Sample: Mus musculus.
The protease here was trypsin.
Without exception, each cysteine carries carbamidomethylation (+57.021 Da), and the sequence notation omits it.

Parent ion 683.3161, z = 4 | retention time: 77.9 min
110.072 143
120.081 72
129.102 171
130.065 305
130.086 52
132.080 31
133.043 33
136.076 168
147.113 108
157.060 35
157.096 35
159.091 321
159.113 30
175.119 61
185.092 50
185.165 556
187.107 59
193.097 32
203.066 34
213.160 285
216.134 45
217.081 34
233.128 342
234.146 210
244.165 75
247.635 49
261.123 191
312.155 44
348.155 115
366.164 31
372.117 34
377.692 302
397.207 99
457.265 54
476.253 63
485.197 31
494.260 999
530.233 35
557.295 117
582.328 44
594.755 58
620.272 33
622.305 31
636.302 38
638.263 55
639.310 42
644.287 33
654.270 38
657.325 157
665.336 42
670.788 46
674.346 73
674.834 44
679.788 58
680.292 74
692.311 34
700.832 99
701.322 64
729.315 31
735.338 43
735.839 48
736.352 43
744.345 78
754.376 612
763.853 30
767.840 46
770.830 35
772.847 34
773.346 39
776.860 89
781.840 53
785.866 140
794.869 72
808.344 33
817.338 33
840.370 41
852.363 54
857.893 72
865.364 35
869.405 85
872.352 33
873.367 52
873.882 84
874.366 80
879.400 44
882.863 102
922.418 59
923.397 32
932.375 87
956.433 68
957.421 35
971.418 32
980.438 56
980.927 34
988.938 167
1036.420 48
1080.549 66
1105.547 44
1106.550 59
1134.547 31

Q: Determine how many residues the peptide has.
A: Its length is 23 residues.

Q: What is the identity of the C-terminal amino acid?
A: Lysine (K)

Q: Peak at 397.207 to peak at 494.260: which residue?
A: The gap comes to 97.053. The residue that fits is proline (P), residue mass 97.053.

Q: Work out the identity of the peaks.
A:
147.113	y1
234.146	y2
397.207	y3
494.260	y4
247.635	y4²⁺
657.325	y5
754.376	y6
377.692	y6²⁺
869.405	y7
956.433	y8
213.160	b2
1134.547	b10
636.302	b11²⁺
700.832	b12²⁺
744.345	b13²⁺
794.869	b14²⁺
988.938	b17²⁺
129.102	y1-H2O
130.086	y1-NH3
216.134	y2-H2O
476.253	y4-H2O
639.310	y5-H2O
692.311	b12-NH3²⁺
735.338	b13-H2O²⁺
735.839	b13-NH3²⁺
785.866	b14-H2O²⁺
879.400	b15-NH3²⁺
922.418	b16-H2O²⁺
185.165	a2
203.066	int SD
217.081	int ES
233.128	int PY-CO
261.123	int PY
348.155	int PYS
110.072	imm H
136.076	imm Y
159.091	imm W

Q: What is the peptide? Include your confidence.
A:
  IVLNGHEEQNHESTWSDPYPYSK - 99%

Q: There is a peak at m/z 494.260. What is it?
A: What appears at m/z 494.260 is y4, namely the last 4 residues (PYSK), charge 1+.